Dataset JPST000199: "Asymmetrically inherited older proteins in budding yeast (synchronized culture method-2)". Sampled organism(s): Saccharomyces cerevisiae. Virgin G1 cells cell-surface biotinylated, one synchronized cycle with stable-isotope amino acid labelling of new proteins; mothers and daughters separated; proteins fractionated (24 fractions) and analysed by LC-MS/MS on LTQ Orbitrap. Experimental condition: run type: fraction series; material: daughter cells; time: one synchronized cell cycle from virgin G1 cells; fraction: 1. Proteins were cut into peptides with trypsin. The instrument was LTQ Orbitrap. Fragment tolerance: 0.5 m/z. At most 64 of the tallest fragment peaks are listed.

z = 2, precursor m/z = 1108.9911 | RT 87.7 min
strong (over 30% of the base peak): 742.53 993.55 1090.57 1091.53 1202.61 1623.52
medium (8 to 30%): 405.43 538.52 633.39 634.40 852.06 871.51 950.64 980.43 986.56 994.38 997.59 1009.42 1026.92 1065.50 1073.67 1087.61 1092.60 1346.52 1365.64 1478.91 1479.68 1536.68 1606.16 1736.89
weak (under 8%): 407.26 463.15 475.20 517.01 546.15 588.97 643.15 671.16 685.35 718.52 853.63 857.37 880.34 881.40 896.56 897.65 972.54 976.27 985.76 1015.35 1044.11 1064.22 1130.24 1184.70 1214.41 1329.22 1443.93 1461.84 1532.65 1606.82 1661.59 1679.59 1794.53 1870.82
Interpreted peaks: y3-H2O = 405.43, b4-H2O = 463.15, y4 = 538.52, y5 = 685.35, y6 = 742.53, y7-H2O = 853.63, y7 = 871.51, y16^2+ = 950.64, y8 = 986.56, b9-H2O = 997.59, b9 = 1015.35, y9 = 1087.61, y10-H2O = 1184.70, y10 = 1202.61, b12 = 1346.52, y11 = 1365.64, y12-H2O = 1461.84, y12 = 1479.68, b14 = 1532.65, y13 = 1536.68, y14-NH3 = 1606.82, y14 = 1623.52, b15-H2O = 1661.59, b15 = 1679.59, y15 = 1736.89
Interpretation: MVSYISGNYDTDEGFDELR(+6) (99%)
PTMs: a heavy SILAC label on R19 | Precursor error: +0.1 ppm | Matched intensity: 43% | Cleavages seen: 13 of 18 | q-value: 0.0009 | Measured neutral mass: 2215.968 Da